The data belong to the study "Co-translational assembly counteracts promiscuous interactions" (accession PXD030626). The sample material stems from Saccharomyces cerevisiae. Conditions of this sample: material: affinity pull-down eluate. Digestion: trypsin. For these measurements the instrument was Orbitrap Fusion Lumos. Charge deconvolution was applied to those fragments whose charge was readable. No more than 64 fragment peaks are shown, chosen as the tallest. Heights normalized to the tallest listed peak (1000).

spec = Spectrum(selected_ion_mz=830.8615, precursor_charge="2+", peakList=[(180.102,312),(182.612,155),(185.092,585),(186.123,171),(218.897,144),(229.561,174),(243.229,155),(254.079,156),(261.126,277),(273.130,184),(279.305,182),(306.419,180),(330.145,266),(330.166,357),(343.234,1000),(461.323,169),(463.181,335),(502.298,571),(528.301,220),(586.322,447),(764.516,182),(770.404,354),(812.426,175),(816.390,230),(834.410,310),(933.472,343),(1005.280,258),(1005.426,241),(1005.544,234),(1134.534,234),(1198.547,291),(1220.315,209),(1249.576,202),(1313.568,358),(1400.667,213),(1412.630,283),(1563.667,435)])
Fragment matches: 343.23 y3; 586.32 y5; 834.41 y7; 1198.55 y10; 1313.57 y11; 1563.67 y13; 185.09 b2; 463.18 b4; 770.40 y7-CH4SO; 816.39 y7-H2O; 933.47 y8-CH4SO; 1249.58 y11-CH4SO; 1412.63 y12-CH4SO; 330.15 b3-H2O
Possible peptides:
1. PSYDSNYTM(+15.99)NEPVK, 0.99
Modifications: oxidation on M9
Formula: C71H105N17O27S
Share of listed intensity explained: 51%
Organism: Saccharomyces cerevisiae